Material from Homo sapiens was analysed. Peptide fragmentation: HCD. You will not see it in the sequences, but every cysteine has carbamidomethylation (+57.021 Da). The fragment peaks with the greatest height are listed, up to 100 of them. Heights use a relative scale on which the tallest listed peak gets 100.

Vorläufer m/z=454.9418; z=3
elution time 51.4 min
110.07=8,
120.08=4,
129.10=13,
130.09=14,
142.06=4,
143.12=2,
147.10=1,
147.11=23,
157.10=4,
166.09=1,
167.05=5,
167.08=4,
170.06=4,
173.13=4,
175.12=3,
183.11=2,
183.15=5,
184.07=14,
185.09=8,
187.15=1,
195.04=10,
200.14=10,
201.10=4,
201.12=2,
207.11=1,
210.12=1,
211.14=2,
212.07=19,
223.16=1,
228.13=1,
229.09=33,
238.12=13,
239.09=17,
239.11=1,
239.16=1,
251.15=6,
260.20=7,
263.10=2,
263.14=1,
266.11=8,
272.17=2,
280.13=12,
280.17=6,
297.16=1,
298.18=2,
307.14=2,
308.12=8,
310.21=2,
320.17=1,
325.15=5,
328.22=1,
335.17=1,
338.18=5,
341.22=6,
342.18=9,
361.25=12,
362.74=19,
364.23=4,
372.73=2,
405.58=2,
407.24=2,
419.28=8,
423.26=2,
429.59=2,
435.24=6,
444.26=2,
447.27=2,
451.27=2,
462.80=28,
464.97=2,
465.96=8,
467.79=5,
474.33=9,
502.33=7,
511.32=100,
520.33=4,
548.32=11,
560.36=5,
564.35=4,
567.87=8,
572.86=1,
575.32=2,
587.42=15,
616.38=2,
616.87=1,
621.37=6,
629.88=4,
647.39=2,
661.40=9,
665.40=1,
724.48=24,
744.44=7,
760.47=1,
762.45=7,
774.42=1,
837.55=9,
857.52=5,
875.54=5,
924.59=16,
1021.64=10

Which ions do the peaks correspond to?
147.11 y1 +K, 260.20 y2 +I, 361.25 y3 +T, 474.33 y4 +I, 587.42 y5 +L, 724.48 y6 +H, 362.74 y6++, 837.55 y7 +L, 419.28 y7++, 924.59 y8 +S, 462.80 y8++, 1021.64 y9 +P, 511.32 y9++, 341.22 y9+++, 567.87 y10++ +L, 229.09 b2 +NN, 342.18 b3 +L, 129.10 y1-H2O, 130.09 y1-NH3, 616.38 y11-NH3++, 212.07 b2-NH3, 325.15 b3-NH3, 201.10 a2, 157.10 PS-CO internal, 167.08 PS-H2O internal, 173.13 SL-CO internal, 183.11 SL-H2O internal, 183.15 LP-CO internal, 185.09 PS internal, 200.14 NL-CO internal, 201.12 SL internal, 211.14 LP internal, 223.16 LH-CO internal, 228.13 NL internal, 251.15 LH internal, 280.17 LPS-H2O internal, 298.18 LPS internal, 310.21 LIT-H2O internal, 320.17 SLH-H2O internal, 328.22 LIT internal, 338.18 SLH internal, 364.23 LHL internal, 435.24 PSLH internal, 451.27 SLHL internal, 548.32 PSLHL internal, 661.40 PSLHLI internal, 110.07 immonium H

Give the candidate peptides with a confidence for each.
NNLPSLHLITIK, almost certain, 99%